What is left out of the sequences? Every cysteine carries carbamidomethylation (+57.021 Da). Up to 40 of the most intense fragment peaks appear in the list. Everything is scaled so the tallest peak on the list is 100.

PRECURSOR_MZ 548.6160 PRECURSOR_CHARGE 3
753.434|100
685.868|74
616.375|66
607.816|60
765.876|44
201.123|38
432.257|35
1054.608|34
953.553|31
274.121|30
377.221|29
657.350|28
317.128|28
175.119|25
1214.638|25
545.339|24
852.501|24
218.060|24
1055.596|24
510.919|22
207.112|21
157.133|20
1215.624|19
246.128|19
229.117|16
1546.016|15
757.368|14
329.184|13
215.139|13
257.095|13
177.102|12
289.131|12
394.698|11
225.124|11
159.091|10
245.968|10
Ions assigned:
y1 +R	175.119
y4 +ASV	432.257
y5 +I	545.339
y6 +A	616.375
y7 +H	753.434
y7²⁺	377.221
y8 +V	852.501
y9 +T	953.553
y10 +T	1054.608
y11 +C	1214.638
y11²⁺	607.816
y12²⁺ +V	657.350
y13²⁺ +G	685.868
y14²⁺ +C	765.876
y14³⁺	510.919
b2 +IC	274.121
y14-NH3²⁺	757.368
a2	246.128
int(TV)	201.123
int(CG)	218.060
int(CGV)	317.128
Putative peptide: ICGVCTTVHAIASVR
Certainty: almost certain
PTMs: only the fixed ones | Share of listed intensity explained: 78% | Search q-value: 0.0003 | Precursor neutral mass: 1642.826 Da

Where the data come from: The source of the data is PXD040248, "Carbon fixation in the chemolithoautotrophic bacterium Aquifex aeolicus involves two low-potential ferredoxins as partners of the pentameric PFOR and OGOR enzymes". The biological material was derived from Aquifex aeolicus. Sample details: strain: VF5; material: cells; medium: SME mineral medium with H2/CO2 and thiosulfate; time: late exponential phase; extract: soluble fraction. The peptides result from digestion with trypsin. Acquired on Q Exactive with HCD.